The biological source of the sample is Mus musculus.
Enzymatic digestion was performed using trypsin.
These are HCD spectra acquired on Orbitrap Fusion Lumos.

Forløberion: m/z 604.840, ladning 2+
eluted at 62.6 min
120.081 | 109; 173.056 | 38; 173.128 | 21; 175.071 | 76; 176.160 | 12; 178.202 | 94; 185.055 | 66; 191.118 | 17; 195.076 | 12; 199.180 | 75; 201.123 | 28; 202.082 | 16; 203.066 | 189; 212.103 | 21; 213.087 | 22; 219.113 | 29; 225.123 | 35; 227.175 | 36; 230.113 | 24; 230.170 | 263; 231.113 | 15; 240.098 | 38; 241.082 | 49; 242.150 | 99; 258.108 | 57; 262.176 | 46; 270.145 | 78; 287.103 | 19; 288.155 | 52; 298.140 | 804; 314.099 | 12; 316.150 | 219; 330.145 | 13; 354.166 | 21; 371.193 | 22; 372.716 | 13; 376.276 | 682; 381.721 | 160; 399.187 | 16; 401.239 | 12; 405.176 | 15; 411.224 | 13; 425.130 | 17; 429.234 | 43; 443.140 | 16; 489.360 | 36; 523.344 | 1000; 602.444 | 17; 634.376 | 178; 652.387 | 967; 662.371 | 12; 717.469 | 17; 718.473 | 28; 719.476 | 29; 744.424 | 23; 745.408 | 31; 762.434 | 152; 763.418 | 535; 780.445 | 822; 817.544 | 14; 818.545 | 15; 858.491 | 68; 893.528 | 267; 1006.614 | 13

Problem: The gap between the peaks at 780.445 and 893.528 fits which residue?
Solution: Gap: 113.083 | Match: leucine or isoleucine (L/I) | Residue mass: 113.084

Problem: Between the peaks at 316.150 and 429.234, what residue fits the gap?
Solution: Gap: 113.084 | Match: leucine or isoleucine (L/I) | Residue mass: 113.084

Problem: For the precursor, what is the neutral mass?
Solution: Take the m/z, subtract 1.00728, multiply what remains by 2, and you get 1207.665 Da.

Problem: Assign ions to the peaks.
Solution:
imm(F): 120.081
int SL-CO: 173.128
a2: 175.071
b2-H2O: 185.055
int LL-CO: 199.180
int SL: 201.123
b2: 203.066
int LL: 227.175
int QE-CO: 230.113
whole tag: 230.170
int QE-H2O: 240.098
int LQ: 242.150
int QE: 258.108
a3: 288.155
b3-H2O: 298.140
b3: 316.150
int LQE: 371.193
y1: 376.276
y4-H2O++: 381.721
a4: 401.239
int QEF: 405.176
b4-H2O: 411.224
b4: 429.234
y2: 523.344
y3-H2O: 634.376
y3: 652.387
y4-H2O: 762.434
y4-NH3: 763.418
y4: 780.445
y5: 893.528
y6: 1006.614

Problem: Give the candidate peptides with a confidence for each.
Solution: DSLLQEFK[TMT6plex]
Confidence: 99%

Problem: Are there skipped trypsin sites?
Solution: Zero missed sites.

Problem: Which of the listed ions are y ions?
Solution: y1, y2, y3, y4, y5 and y6.

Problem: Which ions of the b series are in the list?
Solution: b2, b3 and b4.

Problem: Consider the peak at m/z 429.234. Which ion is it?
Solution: That's b4 at m/z 429.234, in other words the first 4 residues (DSLL), charge 1+.